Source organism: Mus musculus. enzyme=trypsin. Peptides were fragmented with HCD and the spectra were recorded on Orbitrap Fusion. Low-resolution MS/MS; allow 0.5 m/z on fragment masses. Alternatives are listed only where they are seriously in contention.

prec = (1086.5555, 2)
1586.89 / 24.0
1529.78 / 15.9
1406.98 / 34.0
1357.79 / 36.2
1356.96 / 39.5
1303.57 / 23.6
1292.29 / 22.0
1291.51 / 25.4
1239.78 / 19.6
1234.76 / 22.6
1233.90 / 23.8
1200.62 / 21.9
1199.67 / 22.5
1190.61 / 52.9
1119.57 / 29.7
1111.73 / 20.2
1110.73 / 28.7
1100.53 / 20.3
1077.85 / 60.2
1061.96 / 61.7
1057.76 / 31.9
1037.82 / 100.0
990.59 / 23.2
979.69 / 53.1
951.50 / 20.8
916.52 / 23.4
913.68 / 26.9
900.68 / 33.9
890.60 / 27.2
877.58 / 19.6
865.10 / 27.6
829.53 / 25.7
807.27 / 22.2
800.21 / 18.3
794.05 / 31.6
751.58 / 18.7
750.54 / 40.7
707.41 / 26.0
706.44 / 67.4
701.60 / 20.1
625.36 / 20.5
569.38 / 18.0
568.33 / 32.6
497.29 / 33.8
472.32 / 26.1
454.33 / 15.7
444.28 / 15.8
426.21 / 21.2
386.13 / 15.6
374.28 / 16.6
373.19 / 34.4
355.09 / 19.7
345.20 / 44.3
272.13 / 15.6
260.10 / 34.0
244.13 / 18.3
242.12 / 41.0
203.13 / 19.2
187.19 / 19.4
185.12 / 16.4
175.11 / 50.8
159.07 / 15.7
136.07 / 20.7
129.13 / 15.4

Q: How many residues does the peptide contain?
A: Residue count: 20.

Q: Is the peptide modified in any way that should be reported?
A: No reportable modification.

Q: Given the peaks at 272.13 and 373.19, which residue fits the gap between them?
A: The step is 101.06; threonine (T) has residue mass 101.05 and matches it.

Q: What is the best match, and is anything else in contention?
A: TLGTAAAGPELAELQEMWKR
Certainty: 0.99
Next best: none in contention

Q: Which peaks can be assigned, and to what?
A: [(159.07, "W immonium"), (175.11, "y1"), (187.19, "a2"), (244.13, "a3"), (272.13, "b3"), (345.20, "a4"), (355.09, "b4-H2O"), (373.19, "b4"), (426.21, "b5-H2O"), (444.28, "b5"), (472.32, "y3-NH3"), (497.29, "b6-H2O"), (568.33, "b7-H2O"), (625.36, "b8-H2O"), (794.05, "y13 2+"), (829.53, "y14 2+"), (865.10, "y15 2+"), (877.58, "y6"), (900.68, "y16 2+"), (979.69, "y18 2+"), (990.59, "y7"), (1077.85, "prec-H2O 2+"), (1119.57, "y8"), (1190.61, "y9"), (1303.57, "y10"), (1529.78, "y12"), (1586.89, "y13")]

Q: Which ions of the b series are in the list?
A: b3, b4 and b5.

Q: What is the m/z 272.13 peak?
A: The peak at m/z 272.13 is the ion b3, which here means the first 3 residues (TLG), charge 1+.